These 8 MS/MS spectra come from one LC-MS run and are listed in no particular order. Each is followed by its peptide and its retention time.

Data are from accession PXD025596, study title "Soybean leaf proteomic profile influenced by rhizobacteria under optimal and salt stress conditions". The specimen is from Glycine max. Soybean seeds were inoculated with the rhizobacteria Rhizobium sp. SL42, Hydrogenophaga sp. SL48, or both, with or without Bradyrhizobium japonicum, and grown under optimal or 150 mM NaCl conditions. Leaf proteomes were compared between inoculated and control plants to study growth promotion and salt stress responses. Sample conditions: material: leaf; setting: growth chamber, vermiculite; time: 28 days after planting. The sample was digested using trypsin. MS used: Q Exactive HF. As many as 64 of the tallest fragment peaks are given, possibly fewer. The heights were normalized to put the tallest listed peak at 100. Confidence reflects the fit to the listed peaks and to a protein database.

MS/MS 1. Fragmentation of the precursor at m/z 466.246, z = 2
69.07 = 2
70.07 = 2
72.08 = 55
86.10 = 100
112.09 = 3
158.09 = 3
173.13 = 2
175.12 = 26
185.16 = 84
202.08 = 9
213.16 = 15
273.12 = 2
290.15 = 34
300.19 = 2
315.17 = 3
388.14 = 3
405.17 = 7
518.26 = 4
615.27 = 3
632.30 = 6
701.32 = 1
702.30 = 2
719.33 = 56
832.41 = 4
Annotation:
| m/z | ion |
|---|---|
| 72.08 | imm. V |
| 86.10 | imm. L/I |
| 112.09 | imm. R-NH3 |
| 158.09 | y(1)-NH3 |
| 175.12 | y(1) |
| 185.16 | a(2) |
| 202.08 | internal SN |
| 213.16 | b(2) |
| 273.12 | y(2)-NH3 |
| 290.15 | y(2) |
| 300.19 | b(3) |
| 315.17 | internal ISN |
| 388.14 | y(3)-NH3 |
| 405.17 | y(3) |
| 518.26 | y(4) |
| 615.27 | y(5)-NH3 |
| 632.30 | y(5) |
| 701.32 | y(6)-H2O |
| 702.30 | y(6)-NH3 |
| 719.33 | y(6) |
| 832.41 | y(7) |
Leading candidate: VISNIDDR
Reliability: very high
Elution time: 45.3 minutes

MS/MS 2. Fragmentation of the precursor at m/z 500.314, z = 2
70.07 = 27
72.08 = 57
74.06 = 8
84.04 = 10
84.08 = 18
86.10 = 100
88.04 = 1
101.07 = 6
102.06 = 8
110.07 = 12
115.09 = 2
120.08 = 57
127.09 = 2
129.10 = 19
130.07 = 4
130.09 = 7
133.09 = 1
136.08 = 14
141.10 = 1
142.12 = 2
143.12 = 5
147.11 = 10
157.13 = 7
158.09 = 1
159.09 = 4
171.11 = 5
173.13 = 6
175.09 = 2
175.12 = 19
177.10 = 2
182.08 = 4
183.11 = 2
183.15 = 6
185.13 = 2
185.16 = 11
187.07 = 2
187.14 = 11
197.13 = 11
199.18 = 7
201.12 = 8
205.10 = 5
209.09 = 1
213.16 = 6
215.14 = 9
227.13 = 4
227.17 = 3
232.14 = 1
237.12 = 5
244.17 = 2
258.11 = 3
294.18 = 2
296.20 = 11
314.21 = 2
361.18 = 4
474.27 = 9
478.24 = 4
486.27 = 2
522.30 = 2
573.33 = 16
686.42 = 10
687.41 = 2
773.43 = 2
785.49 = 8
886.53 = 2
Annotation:
| m/z | ion |
|---|---|
| 72.08 | imm. V |
| 74.06 | imm. T |
| 86.10 | imm. L/I |
| 88.04 | imm. D |
| 157.13 | internal LA-CO |
| 158.09 | y(1)-NH3 |
| 173.13 | internal TV-CO |
| 175.12 | y(1) |
| 183.11 | internal TV-H2O |
| 185.13 | internal LA |
| 185.16 | internal VI-CO |
| 187.07 | internal AD |
| 187.14 | a(2) |
| 197.13 | b(2)-H2O |
| 201.12 | internal TV |
| 213.16 | internal VI |
| 215.14 | b(2) |
| 296.20 | b(3)-H2O |
| 314.21 | b(3) |
| 361.18 | y(3) |
| 474.27 | y(4) |
| 573.33 | y(5) |
| 686.42 | y(6) |
| 785.49 | y(7) |
| 886.53 | y(8) |
Leading candidate: LTVIVLADR
Reliability: very high
Elution time: 90.0 minutes

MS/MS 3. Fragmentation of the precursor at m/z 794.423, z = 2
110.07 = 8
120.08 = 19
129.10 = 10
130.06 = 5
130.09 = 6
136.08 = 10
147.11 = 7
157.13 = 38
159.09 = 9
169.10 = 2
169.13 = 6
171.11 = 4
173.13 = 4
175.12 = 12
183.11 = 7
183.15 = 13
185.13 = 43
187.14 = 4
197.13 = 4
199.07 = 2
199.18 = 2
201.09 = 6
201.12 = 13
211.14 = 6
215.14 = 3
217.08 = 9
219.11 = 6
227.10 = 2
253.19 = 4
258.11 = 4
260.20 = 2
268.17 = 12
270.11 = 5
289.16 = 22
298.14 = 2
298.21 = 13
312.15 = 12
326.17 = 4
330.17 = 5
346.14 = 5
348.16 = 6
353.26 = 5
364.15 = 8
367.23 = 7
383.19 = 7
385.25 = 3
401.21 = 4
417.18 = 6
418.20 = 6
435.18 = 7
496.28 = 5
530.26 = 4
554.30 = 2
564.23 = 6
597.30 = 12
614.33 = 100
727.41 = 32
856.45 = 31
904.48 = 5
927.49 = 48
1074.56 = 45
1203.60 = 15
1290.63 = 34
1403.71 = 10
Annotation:
| m/z | ion |
|---|---|
| 120.08 | imm. F |
| 157.13 | a(2) |
| 169.13 | internal PV-CO |
| 173.13 | internal LS-CO |
| 175.12 | y(1) |
| 183.11 | internal LS-H2O |
| 183.15 | internal IP-CO |
| 185.13 | b(2) |
| 197.13 | internal PV |
| 199.07 | internal SE-H2O |
| 201.09 | internal AE |
| 201.12 | internal LS |
| 211.14 | internal IP |
| 217.08 | internal SE |
| 219.11 | internal FA |
| 289.16 | y(2) |
| 298.21 | b(3) |
| 312.15 | internal LSE-H2O |
| 326.17 | internal PVE |
| 330.17 | internal LSE |
| 346.14 | internal SEF-H2O |
| 348.16 | internal EFA |
| 364.15 | internal SEF |
| 367.23 | b(4)-H2O |
| 385.25 | b(4) |
| 418.20 | y(3) |
| 496.28 | b(5)-H2O |
| 597.30 | y(5)-NH3 |
| 614.33 | y(5) |
| 727.41 | y(6) |
| 856.45 | y(7) |
| 927.49 | y(8) |
| 1074.56 | y(9) |
| 1203.60 | y(10) |
| 1290.63 | y(11) |
| 1403.71 | y(12) |
Leading candidate: AILSEFAEIPVENR
Reliability: very high
Elution time: 107.6 minutes

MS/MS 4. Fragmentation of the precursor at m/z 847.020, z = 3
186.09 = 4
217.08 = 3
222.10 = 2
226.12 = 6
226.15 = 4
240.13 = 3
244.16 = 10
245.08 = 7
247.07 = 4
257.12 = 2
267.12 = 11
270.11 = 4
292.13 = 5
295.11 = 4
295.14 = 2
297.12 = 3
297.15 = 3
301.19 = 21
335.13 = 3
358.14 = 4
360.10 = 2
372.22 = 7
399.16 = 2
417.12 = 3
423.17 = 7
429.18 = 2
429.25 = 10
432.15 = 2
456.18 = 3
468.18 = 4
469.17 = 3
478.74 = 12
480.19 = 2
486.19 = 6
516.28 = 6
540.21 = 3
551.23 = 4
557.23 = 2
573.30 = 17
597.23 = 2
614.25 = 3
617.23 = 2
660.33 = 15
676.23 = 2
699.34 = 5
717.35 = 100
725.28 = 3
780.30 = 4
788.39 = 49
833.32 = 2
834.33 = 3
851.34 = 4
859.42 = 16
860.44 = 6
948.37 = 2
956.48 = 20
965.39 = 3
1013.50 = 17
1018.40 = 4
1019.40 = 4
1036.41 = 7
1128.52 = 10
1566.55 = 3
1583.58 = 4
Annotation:
| m/z | ion |
|---|---|
| 186.09 | internal QG |
| 217.08 | internal DE-CO |
| 226.12 | internal GPA |
| 226.15 | y(2)-H2O |
| 240.13 | internal PAA |
| 244.16 | y(2) |
| 245.08 | internal DE |
| 247.07 | internal MD |
| 257.12 | internal QGA |
| 267.12 | a(2) |
| 270.11 | internal DGP |
| 292.13 | internal YQ |
| 295.11 | b(2) |
| 297.15 | internal GPAA |
| 301.19 | y(3) |
| 360.10 | internal DED |
| 372.22 | y(4) |
| 417.12 | internal DEDG |
| 423.17 | b(3) |
| 429.25 | y(5) |
| 478.74 | y(12)^2 |
| 480.19 | b(4) |
| 516.28 | y(6) |
| 551.23 | b(5) |
| 573.30 | y(7) |
| 660.33 | y(8) |
| 699.34 | y(9)-H2O |
| 717.35 | y(9) |
| 780.30 | b(8) |
| 788.39 | y(10) |
| 833.32 | b(9)-H2O |
| 851.34 | b(9) |
| 859.42 | y(11) |
| 956.48 | y(12) |
| 965.39 | b(11) |
| 1013.50 | y(13) |
| 1018.40 | b(12)-H2O |
| 1019.40 | b(12)-H2O iso1 |
| 1036.41 | b(12) |
| 1128.52 | y(14) |
| 1566.55 | b(17)-NH3 |
| 1583.58 | b(17) |
Leading candidate: MYQGAGGDAGGAMDEDGPAAGSGSGAGPK
Reliability: very high
Elution time: 61.4 minutes

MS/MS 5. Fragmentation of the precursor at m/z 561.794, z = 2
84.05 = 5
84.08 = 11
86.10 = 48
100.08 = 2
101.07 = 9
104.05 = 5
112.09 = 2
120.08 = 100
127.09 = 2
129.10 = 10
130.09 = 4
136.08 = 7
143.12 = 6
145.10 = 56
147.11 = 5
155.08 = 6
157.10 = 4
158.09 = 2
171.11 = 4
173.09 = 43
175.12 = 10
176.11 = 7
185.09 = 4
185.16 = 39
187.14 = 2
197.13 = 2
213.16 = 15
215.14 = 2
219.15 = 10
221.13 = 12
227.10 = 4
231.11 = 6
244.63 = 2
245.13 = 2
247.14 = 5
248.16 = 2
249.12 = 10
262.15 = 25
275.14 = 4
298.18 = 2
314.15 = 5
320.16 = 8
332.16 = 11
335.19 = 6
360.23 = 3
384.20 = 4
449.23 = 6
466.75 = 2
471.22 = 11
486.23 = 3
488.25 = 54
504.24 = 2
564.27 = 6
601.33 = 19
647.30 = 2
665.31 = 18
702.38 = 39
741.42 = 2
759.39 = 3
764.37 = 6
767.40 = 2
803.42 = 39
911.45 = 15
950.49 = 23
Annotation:
| m/z | ion |
|---|---|
| 84.05 | imm. E-H2O |
| 86.10 | imm. L/I |
| 112.09 | imm. R-NH3 |
| 120.08 | imm. F |
| 145.10 | a(2) |
| 155.08 | b(2)-H2O |
| 158.09 | y(1)-NH3 |
| 173.09 | b(2) |
| 175.12 | y(1) |
| 187.14 | internal TL-CO |
| 197.13 | internal TL-H2O |
| 215.14 | internal TL |
| 221.13 | internal FT-CO |
| 227.10 | internal PE |
| 231.11 | internal FT-H2O |
| 245.13 | y(2)-NH3 |
| 249.12 | internal FT |
| 262.15 | y(2) |
| 320.16 | b(3) |
| 466.75 | y(8)-H2O^2 |
| 471.22 | y(4)-NH3 |
| 488.25 | y(4) |
| 504.24 | b(5)-H2O |
| 601.33 | y(5) |
| 702.38 | y(6) |
| 803.42 | y(7) |
| 950.49 | y(8) |
Leading candidate: TAFTTLPESR
Reliability: very high
Elution time: 67.6 minutes

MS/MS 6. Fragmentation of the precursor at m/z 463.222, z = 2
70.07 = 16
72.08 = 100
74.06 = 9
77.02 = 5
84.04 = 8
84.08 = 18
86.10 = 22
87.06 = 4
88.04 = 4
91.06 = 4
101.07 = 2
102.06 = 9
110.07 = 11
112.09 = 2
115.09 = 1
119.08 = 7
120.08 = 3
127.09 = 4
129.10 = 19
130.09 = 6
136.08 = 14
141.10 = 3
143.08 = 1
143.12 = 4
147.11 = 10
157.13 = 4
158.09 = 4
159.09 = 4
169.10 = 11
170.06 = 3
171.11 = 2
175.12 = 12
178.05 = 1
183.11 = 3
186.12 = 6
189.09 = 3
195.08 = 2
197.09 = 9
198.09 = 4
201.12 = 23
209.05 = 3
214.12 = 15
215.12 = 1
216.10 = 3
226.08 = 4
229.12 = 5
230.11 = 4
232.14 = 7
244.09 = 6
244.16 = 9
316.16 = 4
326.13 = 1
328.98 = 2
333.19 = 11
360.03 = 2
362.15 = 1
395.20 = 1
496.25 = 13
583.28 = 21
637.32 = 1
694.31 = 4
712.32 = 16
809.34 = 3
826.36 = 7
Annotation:
| m/z | ion |
|---|---|
| 72.08 | imm. V |
| 74.06 | imm. T |
| 84.04 | imm. E-H2O |
| 87.06 | imm. N |
| 102.06 | imm. E |
| 112.09 | imm. R-NH3 |
| 136.08 | imm. Y |
| 158.09 | y(1)-NH3 |
| 175.12 | y(1) |
| 186.12 | a(2) |
| 197.09 | b(2)-NH3 |
| 214.12 | b(2) |
| 215.12 | y(2)-NH3 |
| 216.10 | internal NE-CO |
| 226.08 | internal NE-H2O |
| 232.14 | y(2) |
| 244.09 | internal NE |
| 316.16 | y(3)-NH3 |
| 326.13 | b(3)-NH3 |
| 333.19 | y(3) |
| 496.25 | y(4) |
| 583.28 | y(5) |
| 694.31 | b(6) |
| 712.32 | y(6) |
| 809.34 | y(7)-NH3 |
| 826.36 | y(7) |
Leading candidate: VNESYTGR
Reliability: very high
Elution time: 36.1 minutes

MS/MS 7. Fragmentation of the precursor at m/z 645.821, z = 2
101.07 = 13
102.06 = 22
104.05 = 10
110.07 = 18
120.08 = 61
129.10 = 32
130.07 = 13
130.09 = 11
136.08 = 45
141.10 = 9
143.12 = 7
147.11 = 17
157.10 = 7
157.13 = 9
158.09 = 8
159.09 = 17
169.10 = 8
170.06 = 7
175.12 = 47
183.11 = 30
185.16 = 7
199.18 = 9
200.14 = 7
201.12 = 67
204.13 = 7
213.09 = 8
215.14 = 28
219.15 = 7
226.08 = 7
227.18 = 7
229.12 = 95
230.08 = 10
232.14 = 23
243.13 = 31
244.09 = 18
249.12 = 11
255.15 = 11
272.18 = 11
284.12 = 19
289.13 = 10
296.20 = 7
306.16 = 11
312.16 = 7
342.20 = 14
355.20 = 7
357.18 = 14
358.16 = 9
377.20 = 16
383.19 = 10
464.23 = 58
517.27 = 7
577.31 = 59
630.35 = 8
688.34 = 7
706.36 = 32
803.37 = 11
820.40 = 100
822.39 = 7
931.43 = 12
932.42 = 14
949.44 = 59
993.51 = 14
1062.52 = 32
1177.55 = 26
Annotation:
| m/z | ion |
|---|---|
| 102.06 | imm. E |
| 104.05 | imm. M |
| 158.09 | y(1)-NH3 |
| 175.12 | y(1) |
| 201.12 | a(2) |
| 215.14 | internal LE-CO |
| 226.08 | internal EN-H2O |
| 229.12 | b(2) |
| 243.13 | internal LE |
| 244.09 | internal EN |
| 289.13 | y(2)-NH3 |
| 306.16 | y(2) |
| 342.20 | b(3) |
| 357.18 | internal LEN |
| 358.16 | internal DLE |
| 377.20 | y(3) |
| 464.23 | y(4) |
| 577.31 | y(5) |
| 688.34 | y(6)-H2O |
| 706.36 | y(6) |
| 803.37 | y(7)-NH3 |
| 820.40 | y(7) |
| 931.43 | y(8)-H2O |
| 932.42 | y(8)-NH3 |
| 949.44 | y(8) |
| 1062.52 | y(9) |
| 1177.55 | y(10) |
Leading candidate: LDLENELSAMR
Reliability: very high
Elution time: 103.7 minutes

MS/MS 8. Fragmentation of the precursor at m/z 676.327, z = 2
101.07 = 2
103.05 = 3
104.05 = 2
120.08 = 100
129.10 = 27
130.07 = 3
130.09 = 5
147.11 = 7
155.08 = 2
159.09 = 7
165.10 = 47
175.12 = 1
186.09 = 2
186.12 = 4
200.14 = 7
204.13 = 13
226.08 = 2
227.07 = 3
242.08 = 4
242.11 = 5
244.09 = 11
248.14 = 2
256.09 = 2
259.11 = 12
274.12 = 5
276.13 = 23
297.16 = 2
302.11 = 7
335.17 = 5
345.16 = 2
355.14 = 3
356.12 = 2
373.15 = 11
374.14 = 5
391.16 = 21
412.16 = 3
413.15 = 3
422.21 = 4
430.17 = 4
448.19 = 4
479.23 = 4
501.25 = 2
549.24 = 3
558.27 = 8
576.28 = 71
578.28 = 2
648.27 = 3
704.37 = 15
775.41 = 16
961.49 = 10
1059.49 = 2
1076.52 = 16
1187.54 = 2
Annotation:
| m/z | ion |
|---|---|
| 101.07 | imm. Q |
| 104.05 | imm. M |
| 120.08 | imm. F |
| 129.10 | y(1)-H2O |
| 130.09 | y(1)-NH3 |
| 147.11 | y(1) |
| 155.08 | internal PG |
| 159.09 | imm. W |
| 186.12 | y(2)-H2O |
| 200.14 | internal AK |
| 204.13 | y(2) |
| 242.11 | internal PGS |
| 244.09 | internal QD |
| 248.14 | a(2) |
| 259.11 | b(2)-NH3 |
| 274.12 | internal DW-CO |
| 276.13 | b(2) |
| 302.11 | internal DW |
| 335.17 | y(3) |
| 373.15 | b(3)-H2O |
| 374.14 | b(3)-NH3 |
| 391.16 | b(3) |
| 422.21 | y(4) |
| 430.17 | internal QDW |
| 479.23 | y(5) |
| 558.27 | y(6)-H2O |
| 576.28 | y(6) |
| 648.27 | b(5) |
| 704.37 | y(7) |
| 775.41 | y(8) |
| 961.49 | y(9) |
| 1059.49 | y(10)-NH3 |
| 1076.52 | y(10) |
| 1187.54 | b(11)-H2O |
Leading candidate: FQDWAKPGSMGK
Reliability: very high
Elution time: 65.6 minutes